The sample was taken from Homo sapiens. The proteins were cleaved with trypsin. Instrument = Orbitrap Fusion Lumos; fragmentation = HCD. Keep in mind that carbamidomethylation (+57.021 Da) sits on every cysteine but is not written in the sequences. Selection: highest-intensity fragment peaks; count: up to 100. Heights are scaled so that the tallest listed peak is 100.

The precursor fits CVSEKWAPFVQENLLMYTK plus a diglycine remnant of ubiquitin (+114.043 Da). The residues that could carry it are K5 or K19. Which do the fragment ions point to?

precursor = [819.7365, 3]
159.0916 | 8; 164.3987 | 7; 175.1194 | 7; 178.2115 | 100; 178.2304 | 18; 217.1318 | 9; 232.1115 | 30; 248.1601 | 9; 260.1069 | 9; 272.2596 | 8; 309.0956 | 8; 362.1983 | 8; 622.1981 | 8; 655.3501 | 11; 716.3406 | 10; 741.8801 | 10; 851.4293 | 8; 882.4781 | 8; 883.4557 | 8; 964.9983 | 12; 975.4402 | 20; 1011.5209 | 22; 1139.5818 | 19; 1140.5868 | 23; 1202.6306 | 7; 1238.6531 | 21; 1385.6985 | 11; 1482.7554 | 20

Modification at K5 explains b7 at 975.4402, y8 at 1011.5209 and y10 at 1238.6531; modification at K19 does not. The site is K5: CVSEK(+114.04)WAPFVQENLLMYTK.

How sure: near certain
What each peak is: 232.1115 = a2; 1140.5868 = y18-NH3++; 1011.5209 = y8; 1238.6531 = y10; 975.4402 = b7; 1482.7554 = y12; 1139.5818 = y9; 655.3501 = y5; 1385.6985 = y11; 741.8801 = y12++; 248.1601 = y2; 260.1069 = b2; 159.0916 = W immonium; 882.4781 = y7